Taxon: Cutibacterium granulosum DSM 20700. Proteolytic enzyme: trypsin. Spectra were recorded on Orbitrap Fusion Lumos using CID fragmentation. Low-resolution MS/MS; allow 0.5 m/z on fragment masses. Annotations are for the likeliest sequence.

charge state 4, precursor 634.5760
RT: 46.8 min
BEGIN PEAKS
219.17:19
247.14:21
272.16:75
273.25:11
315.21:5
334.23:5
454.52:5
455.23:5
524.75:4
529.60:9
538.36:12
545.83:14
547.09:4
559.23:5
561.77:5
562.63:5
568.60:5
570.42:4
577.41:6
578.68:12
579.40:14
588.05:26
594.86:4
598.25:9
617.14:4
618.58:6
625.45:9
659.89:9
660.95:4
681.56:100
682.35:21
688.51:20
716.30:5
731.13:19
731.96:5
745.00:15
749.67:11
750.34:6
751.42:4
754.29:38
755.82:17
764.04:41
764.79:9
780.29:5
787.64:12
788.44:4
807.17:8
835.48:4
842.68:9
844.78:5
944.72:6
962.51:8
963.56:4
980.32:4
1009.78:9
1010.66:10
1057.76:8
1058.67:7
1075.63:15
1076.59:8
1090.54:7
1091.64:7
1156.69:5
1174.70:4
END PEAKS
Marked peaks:
272.16  y2 +PR
681.56  y13^2
731.13  y14^2 +V
787.64  y15^2 +I
944.72  y17^2 +WQ
980.32  y18^2 +A
764.04  y22^3
247.14  b2 +VF
334.23  b3 +S
577.41  b6 +GSV
962.51  b9 +AWQ
1075.63  b10 +I
538.36  b10^2
1174.70  b11 +V
588.05  b11^2
559.23  b6-18
1156.69  b11-18
219.17  a2
963.56  b9+i
1076.59  b10+i
Peptide call: VFSGSVAWQIVPAGTNPDKGHDPR
Match confidence: probable
Elemental formula: C113H171N33O34; Monoisotopic mass: 2534.2666 Da; Error: +3.3 ppm; Intensity explained: 51%; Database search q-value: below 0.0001; Observed mass: 2534.275 Da